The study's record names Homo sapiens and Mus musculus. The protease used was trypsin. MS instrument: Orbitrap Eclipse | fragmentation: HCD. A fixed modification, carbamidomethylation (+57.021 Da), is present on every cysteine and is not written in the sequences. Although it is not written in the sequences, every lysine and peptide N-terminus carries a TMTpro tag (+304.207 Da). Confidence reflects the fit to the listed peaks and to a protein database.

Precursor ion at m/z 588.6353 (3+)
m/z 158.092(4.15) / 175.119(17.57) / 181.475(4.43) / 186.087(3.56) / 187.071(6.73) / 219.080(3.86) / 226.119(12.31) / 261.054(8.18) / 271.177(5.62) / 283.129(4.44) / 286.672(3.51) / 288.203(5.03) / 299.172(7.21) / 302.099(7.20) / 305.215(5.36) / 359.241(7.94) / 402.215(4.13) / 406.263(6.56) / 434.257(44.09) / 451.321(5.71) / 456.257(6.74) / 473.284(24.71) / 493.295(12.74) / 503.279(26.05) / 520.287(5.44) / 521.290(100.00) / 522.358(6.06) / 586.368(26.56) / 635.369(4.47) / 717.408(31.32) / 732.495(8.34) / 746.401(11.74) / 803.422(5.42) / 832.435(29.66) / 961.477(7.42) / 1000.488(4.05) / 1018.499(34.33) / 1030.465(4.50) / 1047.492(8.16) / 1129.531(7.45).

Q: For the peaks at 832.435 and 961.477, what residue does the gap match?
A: The observed gap, 129.042, agrees with the residue mass of glutamate (E), 129.043.

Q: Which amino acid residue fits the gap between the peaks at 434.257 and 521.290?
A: Between the peaks lies a gap of 87.033, matching serine (S), for which the residue mass is 87.032.

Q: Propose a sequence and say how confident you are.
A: ESPQGEDMLNAIR - 98%

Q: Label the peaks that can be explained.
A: y1-NH3 (158.092); y1 (175.119); internal QG (186.087); internal GE (187.071); internal PQ (226.119); y2-NH3 (271.177); y2 (288.203); internal LNA (299.172); internal GED (302.099); cleaved tag (305.215); y3 (359.241); a1 (406.263); b1 (434.257); y4-NH3 (456.257); y4 (473.284); a2 (493.295); b2-H2O (503.279); b2 (521.290); y5 (586.368); y6 (717.408); b4 (746.401); b5 (803.422); y7 (832.435); y8 (961.477); y9-H2O (1000.488); y9 (1018.499); b7-NH3 (1030.465); b7 (1047.492); y10-NH3 (1129.531)